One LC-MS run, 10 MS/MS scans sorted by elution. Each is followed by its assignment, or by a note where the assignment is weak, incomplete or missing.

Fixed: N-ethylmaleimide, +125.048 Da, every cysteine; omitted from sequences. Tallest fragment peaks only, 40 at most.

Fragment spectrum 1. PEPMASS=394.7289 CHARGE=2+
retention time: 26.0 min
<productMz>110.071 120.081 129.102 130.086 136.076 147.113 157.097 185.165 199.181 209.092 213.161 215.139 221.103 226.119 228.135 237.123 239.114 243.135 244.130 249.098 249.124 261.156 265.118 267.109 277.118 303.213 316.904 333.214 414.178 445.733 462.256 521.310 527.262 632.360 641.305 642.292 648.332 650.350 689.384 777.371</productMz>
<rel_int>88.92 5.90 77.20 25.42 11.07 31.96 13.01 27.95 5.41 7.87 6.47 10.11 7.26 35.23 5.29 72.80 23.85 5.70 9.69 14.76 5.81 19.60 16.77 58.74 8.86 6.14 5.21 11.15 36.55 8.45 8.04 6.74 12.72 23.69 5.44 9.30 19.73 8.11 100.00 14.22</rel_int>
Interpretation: VGGIESVK
Posterior probability: 85%
Close rivals: other (prob. 15%)
Theoretical neutral mass: 787.4440 Da; Error: -0.9 ppm; Matched intensity: 34%; Backbone bonds with an ion: 5 of 7
Labelled peaks:
129.102	a2
130.086	y1-NH3
147.113	y1
157.097	b2
228.135	int GGI
333.214	y3
462.256	y4
632.360	y6
689.384	y7

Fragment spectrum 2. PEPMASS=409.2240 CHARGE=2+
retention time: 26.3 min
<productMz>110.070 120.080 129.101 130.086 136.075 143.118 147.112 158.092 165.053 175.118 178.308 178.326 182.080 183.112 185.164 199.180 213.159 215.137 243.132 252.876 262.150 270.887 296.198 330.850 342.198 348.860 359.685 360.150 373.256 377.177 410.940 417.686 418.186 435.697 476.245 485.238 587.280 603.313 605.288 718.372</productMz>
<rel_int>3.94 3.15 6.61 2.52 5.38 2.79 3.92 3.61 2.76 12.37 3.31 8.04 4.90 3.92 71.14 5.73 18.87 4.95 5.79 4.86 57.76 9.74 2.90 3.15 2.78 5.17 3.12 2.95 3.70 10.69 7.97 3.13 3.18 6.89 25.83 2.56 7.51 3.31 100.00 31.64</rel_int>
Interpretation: VLEVDSR
Posterior probability: 95%
Close rivals: nothing close
Theoretical neutral mass: 816.4341 Da; Error: -0.8 ppm; Matched intensity: 76%; Backbone bonds with an ion: 6 of 6
Labelled peaks:
158.092	y1-NH3
175.118	y1
185.164	a2
213.159	b2
215.137	int LE-CO
243.132	int LE
262.150	y2
342.198	b3
359.685	y6++
360.150	y3-NH3
377.177	y3
476.245	y4
587.280	y5-H2O
605.288	y5
718.372	y6

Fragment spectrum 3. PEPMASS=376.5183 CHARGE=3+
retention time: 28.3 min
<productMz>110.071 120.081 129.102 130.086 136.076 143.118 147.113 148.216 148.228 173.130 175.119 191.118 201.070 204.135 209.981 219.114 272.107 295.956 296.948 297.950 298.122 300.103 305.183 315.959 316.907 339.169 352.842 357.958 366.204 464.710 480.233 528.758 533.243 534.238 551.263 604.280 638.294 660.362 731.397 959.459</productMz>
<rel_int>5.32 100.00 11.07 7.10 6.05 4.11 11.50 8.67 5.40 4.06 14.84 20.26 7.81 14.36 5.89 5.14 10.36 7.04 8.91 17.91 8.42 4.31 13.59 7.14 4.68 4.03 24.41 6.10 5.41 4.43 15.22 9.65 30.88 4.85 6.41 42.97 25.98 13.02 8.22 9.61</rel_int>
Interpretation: APCAGWNRK
Posterior probability: 95%
Close rivals: nothing close
Theoretical neutral mass: 1126.5342 Da; Error: -1.0 ppm; Matched intensity: 22%; Backbone bonds with an ion: 5 of 8
Labelled peaks:
129.102	y1-H2O
130.086	y1-NH3
147.113	y1
352.842	y8+++
366.204	y6++
480.233	y7++
528.758	y8++
660.362	y5
731.397	y6
959.459	y7

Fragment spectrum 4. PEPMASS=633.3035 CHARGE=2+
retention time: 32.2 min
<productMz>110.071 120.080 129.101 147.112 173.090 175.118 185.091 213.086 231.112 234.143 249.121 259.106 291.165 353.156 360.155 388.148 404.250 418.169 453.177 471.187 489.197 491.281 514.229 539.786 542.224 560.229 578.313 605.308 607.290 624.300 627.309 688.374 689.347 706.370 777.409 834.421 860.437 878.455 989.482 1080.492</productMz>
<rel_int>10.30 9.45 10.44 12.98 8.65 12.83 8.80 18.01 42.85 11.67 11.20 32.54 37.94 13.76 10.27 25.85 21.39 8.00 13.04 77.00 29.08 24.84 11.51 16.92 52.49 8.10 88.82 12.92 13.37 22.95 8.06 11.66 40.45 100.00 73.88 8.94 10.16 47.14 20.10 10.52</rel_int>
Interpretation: no reliable match

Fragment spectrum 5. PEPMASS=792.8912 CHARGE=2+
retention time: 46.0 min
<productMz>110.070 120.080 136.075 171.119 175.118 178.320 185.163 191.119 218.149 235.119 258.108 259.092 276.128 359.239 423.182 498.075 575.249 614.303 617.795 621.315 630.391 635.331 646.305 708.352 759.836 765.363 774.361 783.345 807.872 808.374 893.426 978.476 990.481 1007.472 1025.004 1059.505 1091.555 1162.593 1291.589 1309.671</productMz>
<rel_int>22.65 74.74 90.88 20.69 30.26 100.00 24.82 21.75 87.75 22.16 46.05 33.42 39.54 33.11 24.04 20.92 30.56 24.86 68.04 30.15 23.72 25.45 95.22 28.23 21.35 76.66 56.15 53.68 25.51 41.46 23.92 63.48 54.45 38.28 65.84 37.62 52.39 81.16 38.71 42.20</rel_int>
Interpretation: unidentified

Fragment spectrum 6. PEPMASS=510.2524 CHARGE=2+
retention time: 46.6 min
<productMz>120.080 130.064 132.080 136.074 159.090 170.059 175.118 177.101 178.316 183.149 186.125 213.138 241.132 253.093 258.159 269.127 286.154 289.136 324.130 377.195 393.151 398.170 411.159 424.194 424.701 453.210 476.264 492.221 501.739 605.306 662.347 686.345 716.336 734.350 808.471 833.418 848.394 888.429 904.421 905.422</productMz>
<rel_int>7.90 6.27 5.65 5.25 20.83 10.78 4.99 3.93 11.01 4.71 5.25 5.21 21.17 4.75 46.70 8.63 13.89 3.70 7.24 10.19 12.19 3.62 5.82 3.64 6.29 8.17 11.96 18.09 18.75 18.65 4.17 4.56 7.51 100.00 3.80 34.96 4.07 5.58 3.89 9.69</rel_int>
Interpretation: WVEEVMAR
Posterior probability: 99%
Close rivals: nothing close
Theoretical neutral mass: 1018.4906 Da; Error: -0.3 ppm; Matched intensity: 58%; Backbone bonds with an ion: 6 of 7
Labelled peaks:
159.090	imm(W)
175.118	y1
258.159	a2
286.154	b2
377.195	y3
476.264	y4
501.739	p-NH3++
605.306	y5
716.336	y6-H2O
734.350	y6
833.418	y7

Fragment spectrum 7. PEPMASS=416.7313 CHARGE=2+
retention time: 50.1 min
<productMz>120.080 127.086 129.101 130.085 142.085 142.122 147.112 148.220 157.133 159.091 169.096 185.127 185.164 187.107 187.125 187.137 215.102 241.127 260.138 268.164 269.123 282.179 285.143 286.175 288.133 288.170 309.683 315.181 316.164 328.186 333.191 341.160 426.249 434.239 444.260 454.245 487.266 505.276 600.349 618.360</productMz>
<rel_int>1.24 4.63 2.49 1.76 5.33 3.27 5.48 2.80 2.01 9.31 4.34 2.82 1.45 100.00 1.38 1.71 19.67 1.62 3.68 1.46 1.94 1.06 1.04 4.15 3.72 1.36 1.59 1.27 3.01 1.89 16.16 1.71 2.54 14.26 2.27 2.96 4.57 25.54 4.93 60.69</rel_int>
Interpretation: DVLATWK
Posterior probability: 85%
Close rivals: other (prob. 15%)
Theoretical neutral mass: 831.4491 Da; Error: -1.2 ppm; Matched intensity: 87%; Backbone bonds with an ion: 5 of 6
Labelled peaks:
129.101	y1-H2O
130.085	y1-NH3
147.112	y1
157.133	int LA-CO
159.091	imm(W)
185.127	int LA
187.107	a2
215.102	b2
260.138	int TW-CO
268.164	int LAT-H2O
286.175	int LAT
288.133	int TW
309.683	y5++
315.181	y2-H2O
316.164	y2-NH3
328.186	b3
333.191	y2
434.239	y3
487.266	y4-H2O
505.276	y4
600.349	y5-H2O
618.360	y5

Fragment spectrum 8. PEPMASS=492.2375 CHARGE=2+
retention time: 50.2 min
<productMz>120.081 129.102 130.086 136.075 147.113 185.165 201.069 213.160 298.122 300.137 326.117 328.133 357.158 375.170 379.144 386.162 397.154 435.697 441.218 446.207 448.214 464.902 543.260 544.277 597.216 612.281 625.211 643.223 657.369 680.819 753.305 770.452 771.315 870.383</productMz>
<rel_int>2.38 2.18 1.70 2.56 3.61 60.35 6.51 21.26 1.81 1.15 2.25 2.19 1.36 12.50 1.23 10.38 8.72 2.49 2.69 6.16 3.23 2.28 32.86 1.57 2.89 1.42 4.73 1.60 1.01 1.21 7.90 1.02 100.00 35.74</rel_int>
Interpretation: IVCPACK
Posterior probability: 95%
Close rivals: nothing close
Theoretical neutral mass: 982.4616 Da; Error: -1.2 ppm; Matched intensity: 90%; Backbone bonds with an ion: 6 of 6
Labelled peaks:
129.102	y1-H2O
130.086	y1-NH3
147.113	y1
185.165	a2
213.160	b2
298.122	int CP-CO
300.137	int VC-CO
326.117	int CP
328.133	int VC
357.158	y2-H2O
375.170	y2
386.162	y5++
397.154	int CPA
435.697	y6++
441.218	b3
446.207	y3
543.260	y4
625.211	int CPAC
771.315	y5
870.383	y6

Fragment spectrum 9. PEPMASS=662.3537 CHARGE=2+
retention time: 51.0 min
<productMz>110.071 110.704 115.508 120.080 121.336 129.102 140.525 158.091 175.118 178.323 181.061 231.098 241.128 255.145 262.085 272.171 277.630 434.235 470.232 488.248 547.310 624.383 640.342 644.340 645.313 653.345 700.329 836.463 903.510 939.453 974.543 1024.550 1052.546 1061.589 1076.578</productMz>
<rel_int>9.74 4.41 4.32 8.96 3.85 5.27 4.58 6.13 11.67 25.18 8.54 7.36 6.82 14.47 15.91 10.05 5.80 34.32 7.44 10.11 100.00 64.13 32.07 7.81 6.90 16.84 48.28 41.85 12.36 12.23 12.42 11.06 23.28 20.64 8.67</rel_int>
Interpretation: no reliable match

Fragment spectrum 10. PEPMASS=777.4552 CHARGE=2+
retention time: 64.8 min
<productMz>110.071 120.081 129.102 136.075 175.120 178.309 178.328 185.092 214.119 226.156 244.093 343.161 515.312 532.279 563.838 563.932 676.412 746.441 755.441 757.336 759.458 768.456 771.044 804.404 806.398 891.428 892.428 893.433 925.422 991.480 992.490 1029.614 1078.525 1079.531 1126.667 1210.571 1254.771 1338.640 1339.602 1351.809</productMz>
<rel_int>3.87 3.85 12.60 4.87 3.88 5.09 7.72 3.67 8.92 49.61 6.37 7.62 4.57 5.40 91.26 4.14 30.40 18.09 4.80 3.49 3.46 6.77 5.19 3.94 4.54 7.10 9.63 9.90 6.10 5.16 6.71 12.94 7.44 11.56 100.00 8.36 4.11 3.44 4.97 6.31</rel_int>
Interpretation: TTPKPPFTVSPLLR
Posterior probability: 90%
Close rivals: nothing close
Theoretical neutral mass: 1552.8977 Da; Error: -1.2 ppm; Matched intensity: 64%; Backbone bonds with an ion: 5 of 13
Labelled peaks:
120.081	imm(F)
175.120	y1
185.092	b2-H2O
226.156	int PK
515.312	y9++
532.279	int PFTVS
563.838	y10++
676.412	y12++
768.456	p-H2O++
1029.614	y9
1126.667	y10
1254.771	y11
1351.809	y12

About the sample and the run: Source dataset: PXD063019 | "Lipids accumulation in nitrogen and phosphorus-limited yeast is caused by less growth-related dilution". The study's record names Yarrowia lipolytica and Rhodotorula toruloides. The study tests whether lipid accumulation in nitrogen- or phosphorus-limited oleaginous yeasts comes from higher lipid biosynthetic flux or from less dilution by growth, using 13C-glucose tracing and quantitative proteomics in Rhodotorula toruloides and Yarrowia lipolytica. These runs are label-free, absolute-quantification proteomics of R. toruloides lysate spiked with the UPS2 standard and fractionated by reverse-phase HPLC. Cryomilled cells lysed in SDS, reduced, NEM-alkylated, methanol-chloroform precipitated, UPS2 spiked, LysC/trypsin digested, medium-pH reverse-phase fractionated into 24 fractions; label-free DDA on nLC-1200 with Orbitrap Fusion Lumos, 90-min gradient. The protein sample was treated with trypsin for digestion. How were the ions fragmented? By HCD.